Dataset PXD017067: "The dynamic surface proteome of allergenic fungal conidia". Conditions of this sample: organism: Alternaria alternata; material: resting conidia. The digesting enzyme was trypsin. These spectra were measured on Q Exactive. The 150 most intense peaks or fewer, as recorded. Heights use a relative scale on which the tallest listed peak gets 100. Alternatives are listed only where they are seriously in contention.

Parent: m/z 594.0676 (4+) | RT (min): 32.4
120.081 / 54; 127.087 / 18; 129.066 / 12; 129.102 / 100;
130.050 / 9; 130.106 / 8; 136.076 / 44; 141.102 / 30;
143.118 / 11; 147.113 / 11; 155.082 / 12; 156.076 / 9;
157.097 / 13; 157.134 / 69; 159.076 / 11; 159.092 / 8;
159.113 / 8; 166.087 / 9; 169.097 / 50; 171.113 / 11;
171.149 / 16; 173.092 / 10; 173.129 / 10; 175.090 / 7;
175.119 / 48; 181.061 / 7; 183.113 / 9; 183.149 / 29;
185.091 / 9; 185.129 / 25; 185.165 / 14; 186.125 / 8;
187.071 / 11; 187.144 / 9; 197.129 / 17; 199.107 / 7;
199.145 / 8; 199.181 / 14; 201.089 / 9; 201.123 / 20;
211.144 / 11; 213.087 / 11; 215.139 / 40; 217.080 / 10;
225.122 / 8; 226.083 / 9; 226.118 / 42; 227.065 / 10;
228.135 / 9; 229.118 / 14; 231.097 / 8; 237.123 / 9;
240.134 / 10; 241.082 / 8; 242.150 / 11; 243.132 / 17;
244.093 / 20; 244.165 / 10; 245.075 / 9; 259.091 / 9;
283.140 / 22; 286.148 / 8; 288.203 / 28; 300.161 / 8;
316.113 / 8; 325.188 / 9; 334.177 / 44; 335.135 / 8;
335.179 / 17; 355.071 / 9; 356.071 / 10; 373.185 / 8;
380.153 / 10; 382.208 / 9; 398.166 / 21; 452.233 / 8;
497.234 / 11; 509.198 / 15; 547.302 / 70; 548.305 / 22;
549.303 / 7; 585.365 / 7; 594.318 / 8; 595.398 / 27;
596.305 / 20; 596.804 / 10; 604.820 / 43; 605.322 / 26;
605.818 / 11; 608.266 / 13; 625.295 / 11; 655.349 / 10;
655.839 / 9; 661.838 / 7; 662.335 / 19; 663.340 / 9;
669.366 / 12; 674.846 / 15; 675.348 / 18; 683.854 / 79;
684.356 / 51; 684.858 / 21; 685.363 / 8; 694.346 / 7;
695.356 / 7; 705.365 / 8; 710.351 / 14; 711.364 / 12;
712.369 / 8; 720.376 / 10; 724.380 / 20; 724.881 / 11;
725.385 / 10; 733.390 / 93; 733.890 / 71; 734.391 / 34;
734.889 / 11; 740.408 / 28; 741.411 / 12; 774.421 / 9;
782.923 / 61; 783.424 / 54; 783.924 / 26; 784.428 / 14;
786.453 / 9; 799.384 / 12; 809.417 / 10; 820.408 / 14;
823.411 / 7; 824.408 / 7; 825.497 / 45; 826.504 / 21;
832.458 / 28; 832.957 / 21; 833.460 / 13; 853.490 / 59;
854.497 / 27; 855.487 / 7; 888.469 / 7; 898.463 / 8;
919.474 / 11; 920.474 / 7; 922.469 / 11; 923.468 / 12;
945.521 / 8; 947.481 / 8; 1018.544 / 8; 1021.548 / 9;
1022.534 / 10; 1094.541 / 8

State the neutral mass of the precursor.
2372.241 Da [(m/z − 1.00728) × 4].

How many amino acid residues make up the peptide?
22 residues in total.

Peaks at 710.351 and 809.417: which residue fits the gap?
Spacing 99.066 -> valine (V), residue mass 99.068.

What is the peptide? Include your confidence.
ALQDGPQVVVGTPGRVHDMIQR
Assignment confidence: 99%

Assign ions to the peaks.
[(157.134, "a2"), (175.119, "y1"), (185.129, "b2"), (283.140, "int. GPQ"), (286.148, "y2-NH3"), (325.188, "int. PQV"), (382.208, "int. GPQV"), (398.166, "int. QDGP"), (547.302, "y4"), (548.305, "y4 M+1"), (596.305, "y10-NH3++"), (596.804, "y10-NH3++ M+1"), (604.820, "y10++"), (605.322, "y10++ M+1"), (655.349, "y11++"), (662.335, "y5"), (663.340, "y5 M+1"), (674.846, "y12-H2O++"), (675.348, "y12-NH3++"), (683.854, "y12++"), (684.356, "y12++ M+1"), (684.858, "y12++ M+2"), (685.363, "y12++ M+3"), (710.351, "b7"), (724.380, "y13-H2O++"), (724.881, "y13-H2O++ M+1"), (725.385, "y13-H2O++ M+2"), (733.390, "y13++"), (733.890, "y13++ M+1"), (734.391, "y13++ M+2"), (734.889, "y13++ M+3"), (782.923, "y14++"), (783.424, "y14++ M+1"), (783.924, "y14++ M+2"), (784.428, "y14++ M+3"), (799.384, "y6"), (809.417, "b8"), (832.458, "y15++"), (832.957, "y15++ M+1"), (833.460, "y15++ M+2"), (898.463, "y7")]

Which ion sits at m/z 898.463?
m/z 898.463 corresponds to y7, i.e. the last 7 residues (VHDMIQR), charge 1+.